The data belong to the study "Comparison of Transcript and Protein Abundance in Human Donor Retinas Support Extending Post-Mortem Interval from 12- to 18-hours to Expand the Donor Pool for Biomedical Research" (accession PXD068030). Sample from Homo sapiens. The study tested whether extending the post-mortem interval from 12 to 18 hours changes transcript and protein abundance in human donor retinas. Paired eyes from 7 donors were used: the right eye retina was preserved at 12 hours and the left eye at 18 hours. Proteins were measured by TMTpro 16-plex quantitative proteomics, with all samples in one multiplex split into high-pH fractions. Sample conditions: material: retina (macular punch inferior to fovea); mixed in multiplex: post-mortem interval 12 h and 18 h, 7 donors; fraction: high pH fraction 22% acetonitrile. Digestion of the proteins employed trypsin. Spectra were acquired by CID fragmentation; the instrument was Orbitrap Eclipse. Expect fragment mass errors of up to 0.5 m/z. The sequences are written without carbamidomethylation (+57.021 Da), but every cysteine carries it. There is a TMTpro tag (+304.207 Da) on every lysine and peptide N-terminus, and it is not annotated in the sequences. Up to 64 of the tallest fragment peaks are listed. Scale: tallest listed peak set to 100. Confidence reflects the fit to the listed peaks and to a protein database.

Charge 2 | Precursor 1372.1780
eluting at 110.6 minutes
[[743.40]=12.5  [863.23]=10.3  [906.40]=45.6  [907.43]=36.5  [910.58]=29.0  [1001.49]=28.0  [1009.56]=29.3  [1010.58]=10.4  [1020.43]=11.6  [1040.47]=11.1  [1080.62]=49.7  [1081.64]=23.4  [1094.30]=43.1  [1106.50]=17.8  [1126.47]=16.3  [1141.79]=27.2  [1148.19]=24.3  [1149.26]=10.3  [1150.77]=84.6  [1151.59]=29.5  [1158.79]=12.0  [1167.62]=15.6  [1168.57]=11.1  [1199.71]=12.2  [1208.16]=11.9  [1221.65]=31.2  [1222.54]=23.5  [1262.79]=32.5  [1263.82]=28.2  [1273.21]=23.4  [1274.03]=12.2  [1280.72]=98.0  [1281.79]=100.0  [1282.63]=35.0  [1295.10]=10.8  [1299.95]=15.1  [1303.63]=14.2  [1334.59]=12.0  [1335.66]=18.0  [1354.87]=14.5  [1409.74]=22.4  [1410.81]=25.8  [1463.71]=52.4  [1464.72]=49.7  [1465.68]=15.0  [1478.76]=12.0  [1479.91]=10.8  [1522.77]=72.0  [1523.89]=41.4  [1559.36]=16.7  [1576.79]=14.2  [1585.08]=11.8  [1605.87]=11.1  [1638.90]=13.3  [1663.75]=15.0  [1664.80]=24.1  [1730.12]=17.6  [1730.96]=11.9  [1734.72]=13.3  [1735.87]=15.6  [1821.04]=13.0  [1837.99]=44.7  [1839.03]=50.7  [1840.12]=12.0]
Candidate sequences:
  TLSSSTQASIEIDSLYEGIDFY: good, 90%
Calculated monoisotopic mass: 2742.3448 Da | Precursor mass error: -1.2 ppm | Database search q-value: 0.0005 | Measured neutral mass: 2742.341 Da | Cleavage: one end was not made by the enzyme | Order taken from the database: T1-Q7, S14-L15, E17-Y22
Peak annotations: b10 1280.72; b12 1522.77; y12 1463.71; b15 isotope 1839.03; b8 1080.62; y12 isotope 1464.72; y7 906.40; b15 1837.99; b12 isotope 1523.89; b10-H2O 1262.79; y10 1221.65; b7 1009.56; b10-H2O isotope 1263.82; y8-H2O 1001.49; y10 isotope 1222.54; b8 isotope 1081.64; b11 1409.74; y9 1106.50; b9 1167.62; y15 isotope 1735.87; y14 1663.75; y13 1576.79; y15 1734.72; b15-NH3 1821.04; y6 743.40; y11 1334.59; b9 isotope 1168.57; b7 isotope 1010.58